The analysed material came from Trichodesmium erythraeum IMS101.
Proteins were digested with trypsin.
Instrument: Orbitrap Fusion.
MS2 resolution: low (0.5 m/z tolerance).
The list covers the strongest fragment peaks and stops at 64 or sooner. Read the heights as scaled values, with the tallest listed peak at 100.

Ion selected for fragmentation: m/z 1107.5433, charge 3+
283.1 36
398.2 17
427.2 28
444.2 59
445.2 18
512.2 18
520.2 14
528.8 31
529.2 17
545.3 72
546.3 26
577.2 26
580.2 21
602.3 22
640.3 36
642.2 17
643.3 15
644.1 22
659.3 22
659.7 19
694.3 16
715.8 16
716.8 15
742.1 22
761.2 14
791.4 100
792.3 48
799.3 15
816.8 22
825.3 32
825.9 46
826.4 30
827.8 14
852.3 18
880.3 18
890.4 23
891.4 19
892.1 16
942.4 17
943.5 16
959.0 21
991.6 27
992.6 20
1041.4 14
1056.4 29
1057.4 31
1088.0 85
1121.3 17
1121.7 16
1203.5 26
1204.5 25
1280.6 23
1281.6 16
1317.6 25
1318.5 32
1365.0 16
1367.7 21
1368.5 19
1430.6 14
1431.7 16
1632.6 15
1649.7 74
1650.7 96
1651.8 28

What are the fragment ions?
m/z 444.2: y4
m/z 545.3: y5
m/z 791.4: y7
m/z 890.4: y8
m/z 991.6: y9
m/z 1280.6: y11
m/z 1367.7: y12
m/z 1649.7: y15
m/z 825.9: y15(2+)
m/z 398.2: b3
m/z 512.2: b4
m/z 640.3: b5
m/z 942.4: b8
m/z 1056.4: b9
m/z 528.8: b9(2+)
m/z 1203.5: b10
m/z 602.3: b10(2+)
m/z 1317.6: b11
m/z 659.3: b11(2+)
m/z 1430.6: b12
m/z 715.8: b12(2+)
m/z 427.2: y4-NH3
m/z 445.2: y4 13C
m/z 546.3: y5 13C
m/z 792.3: y7 13C
m/z 992.6: y9 13C
m/z 1204.5: b10 13C
m/z 1281.6: y11 13C
m/z 1368.5: y12 13C

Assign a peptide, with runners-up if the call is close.
FLHNQSTNNFNILQPGQSC(cam)ETVFVTPTAR, 0.99

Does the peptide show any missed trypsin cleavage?
No site was missed.

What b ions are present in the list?
b3, b4, b5, b8, b9, b10, b11 and b12.